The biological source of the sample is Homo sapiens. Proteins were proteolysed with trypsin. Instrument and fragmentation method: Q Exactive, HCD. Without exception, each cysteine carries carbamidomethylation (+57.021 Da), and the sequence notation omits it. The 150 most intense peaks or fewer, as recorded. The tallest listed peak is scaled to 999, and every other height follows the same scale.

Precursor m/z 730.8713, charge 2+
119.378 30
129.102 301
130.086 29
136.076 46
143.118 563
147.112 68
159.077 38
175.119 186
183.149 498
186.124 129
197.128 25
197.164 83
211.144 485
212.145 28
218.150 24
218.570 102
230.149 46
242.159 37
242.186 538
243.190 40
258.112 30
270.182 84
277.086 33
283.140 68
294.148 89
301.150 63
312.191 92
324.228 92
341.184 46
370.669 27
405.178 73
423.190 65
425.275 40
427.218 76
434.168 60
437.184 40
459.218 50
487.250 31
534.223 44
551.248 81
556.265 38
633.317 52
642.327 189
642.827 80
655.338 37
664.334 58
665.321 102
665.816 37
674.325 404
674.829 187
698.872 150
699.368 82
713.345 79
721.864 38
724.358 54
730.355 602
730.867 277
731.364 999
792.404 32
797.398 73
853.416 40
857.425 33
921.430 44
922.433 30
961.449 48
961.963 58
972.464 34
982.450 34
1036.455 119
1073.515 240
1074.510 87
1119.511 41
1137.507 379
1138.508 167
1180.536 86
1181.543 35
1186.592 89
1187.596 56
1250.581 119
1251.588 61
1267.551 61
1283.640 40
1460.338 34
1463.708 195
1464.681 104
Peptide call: LPITDEQIQEM(+15.99)K (almost certain)
Formula: C62H105N15O23S
Intensity explained: 51%
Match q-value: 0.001
From protein: Adenylosuccinate lyase (ADSL, P30566)
Measured neutral mass: 1459.728 Da
Order taken from the database: E6-Q7
Peak annotations:
y1-H2O: 129.10
y1-NH3: 130.09
y1: 147.11
a2: 183.15
b2: 211.14
b2 13C: 212.15
y2-CH4SO: 230.15
y2: 294.15
int. PIT: 312.19
b3: 324.23
y3-H2O: 405.18
y3: 423.19
b4: 425.28
int. PITD: 427.22
y4-CH4SO: 487.25
y4-NH3: 534.22
y4: 551.25
y11-CH4SO++: 642.33
y11-CH4SO++ 13C: 642.83
y5: 664.33
y11-H2O++: 665.32
y11-H2O++ 13C: 665.82
y11++: 674.33
y11++ 13C: 674.83
precursor-CH4SO++: 698.87
precursor-CH4SO++ 13C: 699.37
precursor-H2O++: 721.86
precursor++: 730.87
b7: 797.40
y7: 921.43
y7 13C: 922.43
y8-CH4SO: 972.46
y8: 1036.46
y9-CH4SO: 1073.52
y9-CH4SO 13C: 1074.51
y9: 1137.51
y9 13C: 1138.51
y10-CH4SO: 1186.59
y10-CH4SO 13C: 1187.60
y10: 1250.58
y10 13C: 1251.59
y11-CH4SO: 1283.64